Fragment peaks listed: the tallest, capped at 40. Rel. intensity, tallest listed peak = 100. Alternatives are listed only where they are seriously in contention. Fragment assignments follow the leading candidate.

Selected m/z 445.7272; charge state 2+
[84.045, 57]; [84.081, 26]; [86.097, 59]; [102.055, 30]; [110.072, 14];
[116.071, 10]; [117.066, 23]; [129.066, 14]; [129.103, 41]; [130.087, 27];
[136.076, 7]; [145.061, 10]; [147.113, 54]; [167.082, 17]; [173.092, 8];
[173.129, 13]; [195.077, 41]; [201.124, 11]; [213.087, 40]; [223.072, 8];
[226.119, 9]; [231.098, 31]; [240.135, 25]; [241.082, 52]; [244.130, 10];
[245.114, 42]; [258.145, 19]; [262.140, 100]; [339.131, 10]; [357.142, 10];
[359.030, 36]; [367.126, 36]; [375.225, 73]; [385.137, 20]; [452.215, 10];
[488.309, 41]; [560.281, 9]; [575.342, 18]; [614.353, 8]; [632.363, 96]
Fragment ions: 84.045 -> imm(E-18), 84.081 -> imm(K-17), 86.097 -> imm(L/I), 102.055 -> a1, 129.103 -> y1-18, 130.087 -> y1-17, 147.113 -> y1, 231.098 -> a2, 241.082 -> b2-18, 244.130 -> y4-17(2+), 375.225 -> y3, 614.353 -> y5-18, 632.363 -> y5
Possible sequences:
* EEKEN(+0.98)LK (confidence 0.60)
* EEKELN(+0.98)K (confidence 0.35)
Measured neutral mass: 889.440 Da

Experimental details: The origin of the sample is Borreliella burgdorferi.